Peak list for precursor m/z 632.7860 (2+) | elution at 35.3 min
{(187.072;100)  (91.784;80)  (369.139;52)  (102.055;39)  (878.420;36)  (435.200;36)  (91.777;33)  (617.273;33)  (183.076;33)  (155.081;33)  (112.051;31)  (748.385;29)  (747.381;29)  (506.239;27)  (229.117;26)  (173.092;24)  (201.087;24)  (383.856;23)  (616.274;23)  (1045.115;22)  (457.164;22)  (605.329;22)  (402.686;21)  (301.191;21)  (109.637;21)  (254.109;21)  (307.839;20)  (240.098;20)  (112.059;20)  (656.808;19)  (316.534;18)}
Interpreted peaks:
y3 +C(cam)QK	435.20
y4 +A	506.24
y6 +LQ	747.38
y7 +M	878.42
b2 +EA	201.09
y5-17	617.27
b2-18	183.08
b3-18	240.10
b4-18	369.14
a1	102.06
a2	173.09
Sequences that fit:
1. EAGEMLQAC(cam)QK | almost certain, 99%
PTMs: carbamidomethylation on C9
Intensity explained: 37%
Bonds covered: 5 of 10
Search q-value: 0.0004
Protein's organism: Mus musculus
Precursor neutral mass: 1263.557 Da

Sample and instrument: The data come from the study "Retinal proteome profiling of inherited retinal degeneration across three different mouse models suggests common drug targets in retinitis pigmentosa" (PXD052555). The sample is from Mus musculus. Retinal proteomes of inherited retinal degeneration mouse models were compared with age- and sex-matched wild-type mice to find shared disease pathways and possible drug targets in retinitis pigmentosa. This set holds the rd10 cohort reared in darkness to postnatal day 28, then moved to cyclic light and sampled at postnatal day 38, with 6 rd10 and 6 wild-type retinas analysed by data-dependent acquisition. The sample: material: retina; genotype: Pde6b rd10 homozygous; health: retinitis pigmentosa model; time: postnatal day 38; setting: dark rearing to postnatal day 28, then cyclic light rearing for 9 days; sex: female. Digested with trypsin. The spectra come from Q Exactive, and fragmentation was by HCD.